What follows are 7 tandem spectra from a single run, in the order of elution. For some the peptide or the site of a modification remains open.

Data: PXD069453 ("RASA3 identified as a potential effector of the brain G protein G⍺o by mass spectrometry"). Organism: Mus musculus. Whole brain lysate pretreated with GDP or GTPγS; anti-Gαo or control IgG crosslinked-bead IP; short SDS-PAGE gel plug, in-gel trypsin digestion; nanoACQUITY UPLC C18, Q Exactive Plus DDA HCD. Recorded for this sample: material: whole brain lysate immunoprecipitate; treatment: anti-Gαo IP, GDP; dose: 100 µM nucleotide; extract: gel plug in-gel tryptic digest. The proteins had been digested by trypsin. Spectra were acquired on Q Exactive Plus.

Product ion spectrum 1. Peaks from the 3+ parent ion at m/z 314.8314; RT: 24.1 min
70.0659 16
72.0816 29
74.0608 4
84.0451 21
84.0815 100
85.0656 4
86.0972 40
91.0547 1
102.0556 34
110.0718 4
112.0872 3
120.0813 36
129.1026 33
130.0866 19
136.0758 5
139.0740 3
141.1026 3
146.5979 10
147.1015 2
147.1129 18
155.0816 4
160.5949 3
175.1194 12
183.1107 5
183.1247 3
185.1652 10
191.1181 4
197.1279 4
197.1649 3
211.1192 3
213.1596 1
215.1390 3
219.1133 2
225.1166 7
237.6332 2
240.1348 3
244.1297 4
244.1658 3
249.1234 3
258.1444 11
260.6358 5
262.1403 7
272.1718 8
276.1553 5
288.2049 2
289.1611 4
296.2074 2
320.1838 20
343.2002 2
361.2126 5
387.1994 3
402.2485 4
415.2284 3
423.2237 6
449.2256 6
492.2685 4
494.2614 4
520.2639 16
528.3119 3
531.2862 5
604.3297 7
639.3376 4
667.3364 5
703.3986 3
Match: LKMM(ox)FEK
Confidence in the match: tentative
Close rivals: LKM(ox)MFEK, speculative
Fragment assignments under the best match:
147.11,y1
74.06,y1^2+
276.16,y2
423.22,y3
520.26,b4
260.64,b4^2+
667.34,b5
129.10,y1-H2O
130.09,y1-NH3
258.14,y2-H2O
492.27,a4
639.34,a5
84.05,immonium E-H2O
84.08,immonium K-NH3
86.10,immonium L/I
102.06,immonium E
120.08,immonium F

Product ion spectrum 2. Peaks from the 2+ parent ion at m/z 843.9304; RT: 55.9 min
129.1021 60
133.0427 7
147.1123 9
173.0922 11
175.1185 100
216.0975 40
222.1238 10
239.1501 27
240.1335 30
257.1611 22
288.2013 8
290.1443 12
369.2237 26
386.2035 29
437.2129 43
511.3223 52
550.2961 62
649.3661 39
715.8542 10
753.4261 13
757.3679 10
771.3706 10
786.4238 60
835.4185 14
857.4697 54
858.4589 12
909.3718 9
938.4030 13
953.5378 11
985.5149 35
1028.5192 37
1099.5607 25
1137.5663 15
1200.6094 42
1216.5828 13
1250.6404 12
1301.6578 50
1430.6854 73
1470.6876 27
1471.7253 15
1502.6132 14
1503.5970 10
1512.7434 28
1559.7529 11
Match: KQETTNQAHVLFDR
Confidence in the match: firm
Close rivals: none
PTMs: none | Share of listed intensity explained: 69%
Fragment assignments:
175.12,y1
290.14,y2
437.21,y3
550.30,y4
649.37,y5
786.42,y6
857.47,y7
985.51,y8
1099.56,y9
1200.61,y10
1301.66,y11
1430.69,y12
715.85,y12^2+
257.16,b2
386.20,b3
1137.57,b10
1250.64,b11
1512.74,b13
771.37,y13-NH3^2+
239.15,b2-H2O
240.13,b2-NH3
835.42,precursor-NH3^2+
216.10,int. TN

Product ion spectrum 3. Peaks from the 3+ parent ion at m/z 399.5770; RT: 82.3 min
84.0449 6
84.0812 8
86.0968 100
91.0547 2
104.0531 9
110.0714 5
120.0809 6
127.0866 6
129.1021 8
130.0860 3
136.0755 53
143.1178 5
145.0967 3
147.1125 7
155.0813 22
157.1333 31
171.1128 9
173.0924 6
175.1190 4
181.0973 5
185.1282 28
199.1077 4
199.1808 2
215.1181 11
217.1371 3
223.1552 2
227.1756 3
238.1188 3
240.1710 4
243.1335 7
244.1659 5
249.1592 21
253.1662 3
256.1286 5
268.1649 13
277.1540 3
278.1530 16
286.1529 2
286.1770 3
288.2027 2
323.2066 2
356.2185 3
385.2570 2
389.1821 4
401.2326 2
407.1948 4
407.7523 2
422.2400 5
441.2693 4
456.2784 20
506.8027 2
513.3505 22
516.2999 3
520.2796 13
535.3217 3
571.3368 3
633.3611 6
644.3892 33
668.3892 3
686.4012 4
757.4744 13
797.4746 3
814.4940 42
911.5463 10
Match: LATPGLMIRPK
Confidence in the match: firm
Close rivals: none
PTMs: none | Share of listed intensity explained: 68%
Fragment assignments:
147.11,y1
244.17,y2
513.35,y4
644.39,y5
757.47,y6
814.49,y7
407.75,y7^2+
911.55,y8
456.28,y8^2+
506.80,y9^2+
185.13,b2
286.18,b3
129.10,y1-H2O
130.09,y1-NH3
268.16,b3-H2O
422.24,b5-H2O
535.32,b6-H2O
157.13,a2
127.09,int. PG-CO
143.12,int. GL-CO
145.10,int. AT-CO
155.08,int. PG
171.11,int. GL
173.09,int. AT
181.10,int. TP-H2O
199.11,int. TP
238.12,int. TPG-H2O
256.13,int. TPG
401.23,int. MIR
668.39,int. PGLMIR
84.08,immonium K-NH3
86.10,immonium L/I
104.05,immonium M

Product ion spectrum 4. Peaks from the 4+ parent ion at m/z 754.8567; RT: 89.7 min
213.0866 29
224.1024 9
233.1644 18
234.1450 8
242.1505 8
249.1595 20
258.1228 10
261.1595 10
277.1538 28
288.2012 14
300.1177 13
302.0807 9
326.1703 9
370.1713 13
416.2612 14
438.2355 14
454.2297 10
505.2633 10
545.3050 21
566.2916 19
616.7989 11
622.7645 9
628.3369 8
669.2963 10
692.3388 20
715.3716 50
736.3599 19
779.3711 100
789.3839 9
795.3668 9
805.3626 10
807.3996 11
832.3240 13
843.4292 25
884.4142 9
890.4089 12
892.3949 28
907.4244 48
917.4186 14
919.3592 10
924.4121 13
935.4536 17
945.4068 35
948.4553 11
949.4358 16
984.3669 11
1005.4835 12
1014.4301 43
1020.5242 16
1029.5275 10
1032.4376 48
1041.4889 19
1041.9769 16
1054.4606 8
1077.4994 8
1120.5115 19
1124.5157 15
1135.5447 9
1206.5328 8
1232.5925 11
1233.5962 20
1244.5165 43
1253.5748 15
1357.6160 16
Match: GPSQPPTAAQPSGPVNMEETRPEGGYFSK
Confidence in the match: good
Close rivals: none
PTMs: none | Share of listed intensity explained: 13%
Fragment assignments:
234.15,y2
884.41,y8
949.44,y17^2+
1041.49,y19^2+
370.17,b4
736.36,b8
807.40,b9
935.45,b10
1253.57,y11-NH3
224.10,b3-H2O
789.38,b9-H2O
Probable co-eluting peptide: IFC(cam)C(cam)HGGLSPDLQSM(ox)EQIR (3+), giving b2 261.16, y2 288.20, y3 416.26, y4 545.31, y5 692.34, y6 779.37, b7 832.32, y7 907.42, b8 945.41, b9 1032.44, y9 1135.54, y10 1232.59, b11 1244.52

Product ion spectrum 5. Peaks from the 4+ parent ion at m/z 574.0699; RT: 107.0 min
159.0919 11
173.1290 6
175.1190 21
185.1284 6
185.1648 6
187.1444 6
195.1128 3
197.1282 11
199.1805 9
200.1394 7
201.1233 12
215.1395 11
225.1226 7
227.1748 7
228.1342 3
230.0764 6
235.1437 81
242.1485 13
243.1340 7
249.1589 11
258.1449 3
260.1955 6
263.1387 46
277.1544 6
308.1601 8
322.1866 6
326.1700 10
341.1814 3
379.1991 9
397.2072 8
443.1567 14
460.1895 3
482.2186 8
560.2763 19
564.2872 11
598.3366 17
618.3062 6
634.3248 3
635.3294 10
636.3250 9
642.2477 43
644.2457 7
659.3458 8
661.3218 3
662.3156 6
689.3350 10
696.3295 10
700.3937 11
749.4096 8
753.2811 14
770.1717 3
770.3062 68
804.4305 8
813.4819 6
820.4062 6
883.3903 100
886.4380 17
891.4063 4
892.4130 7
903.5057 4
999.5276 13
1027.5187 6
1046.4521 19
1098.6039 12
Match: KGHFSSLELVPPSTLTTTHLK
Confidence in the match: good
Close rivals: none
PTMs: none | Share of listed intensity explained: 11%
Fragment assignments:
260.20,y2
700.39,y6
813.48,y7
379.20,b7^2+
886.44,b8
999.53,b9
1098.60,b10
598.34,b11^2+
903.51,y17-H2O^2+

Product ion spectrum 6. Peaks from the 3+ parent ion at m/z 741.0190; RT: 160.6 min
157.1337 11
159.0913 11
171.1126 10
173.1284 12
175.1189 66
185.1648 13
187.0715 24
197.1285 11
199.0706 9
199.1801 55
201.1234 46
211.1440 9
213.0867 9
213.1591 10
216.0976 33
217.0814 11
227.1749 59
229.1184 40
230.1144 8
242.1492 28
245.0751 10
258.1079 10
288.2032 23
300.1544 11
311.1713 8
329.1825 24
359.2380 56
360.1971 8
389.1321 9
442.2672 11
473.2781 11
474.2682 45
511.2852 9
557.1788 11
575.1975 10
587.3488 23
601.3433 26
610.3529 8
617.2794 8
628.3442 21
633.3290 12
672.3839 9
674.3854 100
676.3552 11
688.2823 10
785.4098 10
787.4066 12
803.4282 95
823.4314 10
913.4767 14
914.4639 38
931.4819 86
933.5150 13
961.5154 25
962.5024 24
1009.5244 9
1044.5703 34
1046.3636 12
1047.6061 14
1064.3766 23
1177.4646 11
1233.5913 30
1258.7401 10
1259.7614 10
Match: SGEDADLC(cam)SELLQESLDALR
Confidence in the match: good
Close rivals: none
PTMs: carbamidomethylation on C8 | Share of listed intensity explained: 71%
Fragment assignments:
175.12,y1
288.20,y2
359.24,y3
474.27,y4
587.35,y5
674.39,y6
803.43,y7
931.48,y8
1044.57,y9
389.13,b4
575.20,b6
688.28,b7
1064.38,b10
1177.46,b11
329.18,y6-NH3^2+
785.41,y7-H2O
913.48,y8-H2O
914.46,y8-NH3
557.18,b6-H2O
1046.36,b10-H2O
173.13,int. SL-CO
187.07,int. GE
199.07,int. SE-H2O
199.18,int. LL-CO
201.12,int. SL
217.08,int. SE
227.17,int. LL
229.12,int. DL
230.11,int. QE-CO
242.15,int. LQ
245.08,int. ED
258.11,int. QE
300.15,int. ADL

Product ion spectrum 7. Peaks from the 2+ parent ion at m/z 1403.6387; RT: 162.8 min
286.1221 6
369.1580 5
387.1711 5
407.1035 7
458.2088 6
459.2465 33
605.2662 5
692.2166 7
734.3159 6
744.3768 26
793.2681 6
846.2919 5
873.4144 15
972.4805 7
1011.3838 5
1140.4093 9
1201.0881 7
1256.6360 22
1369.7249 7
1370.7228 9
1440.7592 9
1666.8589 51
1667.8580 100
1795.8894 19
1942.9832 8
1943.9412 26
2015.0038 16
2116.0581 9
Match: MC(cam)DPGMTAFEPEALGNLVEGLDFHR
Confidence in the match: firm
Close rivals: none
PTMs: carbamidomethylation on C2 | Share of listed intensity explained: 83%
Fragment assignments:
459.25,y3
744.38,y6
873.41,y7
972.48,y8
1256.64,y11
1369.72,y12
1440.76,y13
1666.86,y15
1795.89,y16
1942.98,y17
407.10,b3
692.22,b6
793.27,b7
1011.38,b9
1140.41,b10
846.29,b8-H2O
286.12,int. PGM
387.17,int. PGMT
458.21,int. PGMTA
1370.72,y12 iso1
1667.86,y15 iso1